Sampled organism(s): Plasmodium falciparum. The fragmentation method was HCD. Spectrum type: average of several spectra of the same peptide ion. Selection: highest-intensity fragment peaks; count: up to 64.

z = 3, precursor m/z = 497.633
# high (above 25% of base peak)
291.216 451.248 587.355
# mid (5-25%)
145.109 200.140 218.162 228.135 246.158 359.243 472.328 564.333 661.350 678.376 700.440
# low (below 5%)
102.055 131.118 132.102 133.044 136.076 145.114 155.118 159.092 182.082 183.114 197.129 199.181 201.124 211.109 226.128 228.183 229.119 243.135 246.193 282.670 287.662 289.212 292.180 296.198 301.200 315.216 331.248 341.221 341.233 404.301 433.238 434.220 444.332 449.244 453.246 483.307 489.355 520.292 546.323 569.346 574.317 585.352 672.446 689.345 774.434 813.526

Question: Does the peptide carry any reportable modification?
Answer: Affirmative: an iTRAQ 4-plex tag on the N-terminus, carbamidomethylation on C9 and an iTRAQ 4-plex tag on K10.

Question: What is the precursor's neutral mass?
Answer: With 1.00728 as the proton mass, (m/z − 1.00728) × 3 = 1489.877 Da.

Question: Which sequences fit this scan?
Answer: [+144.1021]-TIIDIINLC[+57.0215]K[+144.1021] - 99%

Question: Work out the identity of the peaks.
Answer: imm(C(cam)) (133.04) | intact tag (145.11) | int(IN-CO) (200.14) | int(ID-CO) (201.12) | a1 (218.16) | y2²⁺ (226.13) | int(IN) (228.14) | int(ID) (229.12) | b1 (246.16) | y3²⁺ (282.67) | y1 (291.22) | a2 (331.25) | int(IIN) (341.22) | b2-H2O (341.23) | b2 (359.24) | y2-H2O (433.24) | y2-NH3 (434.22) | a3 (444.33) | y2 (451.25) | b3 (472.33) | y3-H2O (546.32) | y3 (564.33) | b4-H2O (569.35) | b4 (587.36) | y4-NH3 (661.35) | a5 (672.45) | y4 (678.38) | b5 (700.44) | y5-NH3 (774.43) | b6 (813.53)